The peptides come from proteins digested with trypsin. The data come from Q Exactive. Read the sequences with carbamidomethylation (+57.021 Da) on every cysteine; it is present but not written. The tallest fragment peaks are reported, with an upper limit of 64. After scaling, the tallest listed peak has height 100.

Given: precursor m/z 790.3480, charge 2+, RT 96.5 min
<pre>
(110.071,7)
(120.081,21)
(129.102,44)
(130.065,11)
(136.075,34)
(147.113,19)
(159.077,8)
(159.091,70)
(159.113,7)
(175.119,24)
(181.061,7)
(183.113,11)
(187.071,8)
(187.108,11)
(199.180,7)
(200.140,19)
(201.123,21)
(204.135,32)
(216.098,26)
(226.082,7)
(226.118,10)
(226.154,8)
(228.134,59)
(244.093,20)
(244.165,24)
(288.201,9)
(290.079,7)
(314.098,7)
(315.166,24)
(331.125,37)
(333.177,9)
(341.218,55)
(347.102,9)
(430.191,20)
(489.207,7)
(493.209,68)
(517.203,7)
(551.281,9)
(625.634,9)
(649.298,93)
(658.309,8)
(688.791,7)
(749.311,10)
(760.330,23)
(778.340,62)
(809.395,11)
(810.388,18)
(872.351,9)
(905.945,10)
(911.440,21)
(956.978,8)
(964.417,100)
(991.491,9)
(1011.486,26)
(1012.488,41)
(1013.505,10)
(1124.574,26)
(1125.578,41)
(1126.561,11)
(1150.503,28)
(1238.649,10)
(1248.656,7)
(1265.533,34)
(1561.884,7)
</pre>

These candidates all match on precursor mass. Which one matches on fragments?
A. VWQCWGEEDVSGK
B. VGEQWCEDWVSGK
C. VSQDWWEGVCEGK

VSQDWWEGVCEGK (C). b and y ions matched in the spectrum: 3 for A, 2 for B and 12 for C.

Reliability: almost certain, 99%
Fragment ions: 147.113 y1 | 204.135 y2 | 333.177 y3 | 493.209 y4 | 649.298 y6 | 778.340 y7 | 964.417 y8 | 1150.503 y9 | 1265.533 y10 | 187.108 b2 | 315.166 b3 | 430.191 b4 | 129.102 y1-H2O | 760.330 y7-H2O | 688.791 y11-NH3^2 | 159.113 a2 | 159.077 internal-EG-CO | 187.071 internal-EG | 216.098 internal-SQ | 244.093 internal-QD | 290.079 internal-CE | 331.125 internal-SQD | 347.102 internal-CEG | 517.203 internal-SQDW | 159.091 imm W